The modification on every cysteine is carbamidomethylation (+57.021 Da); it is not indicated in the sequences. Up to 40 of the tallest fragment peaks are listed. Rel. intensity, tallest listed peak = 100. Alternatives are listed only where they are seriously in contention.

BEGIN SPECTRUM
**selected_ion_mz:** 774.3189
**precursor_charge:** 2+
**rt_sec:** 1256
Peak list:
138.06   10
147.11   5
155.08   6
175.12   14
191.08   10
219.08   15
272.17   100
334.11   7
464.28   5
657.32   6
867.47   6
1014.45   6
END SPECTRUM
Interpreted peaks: {"155.08": "b2-CH4SO", "175.12": "y1", "191.08": "a2", "219.08": "b2", "272.17": "y2", "334.11": "b3", "1014.45": "y10"}
Leading candidate: M(ox)ADEAGSEAGPEDPR [90%]
Formula: C60H94N18O28S | Calculated monoisotopic mass: 1546.6206 Da | Precursor error: +1.7 ppm | Backbone bonds with an ion: 5 of 14 | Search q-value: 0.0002 | Protein: Fibrinogen alpha chain (FGA, A0A3Q2HTG2) | Neutral mass: 1546.623 Da

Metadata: The specimen is from Equus caballus. Protease for the digest: trypsin. Spectra were acquired on Q Exactive.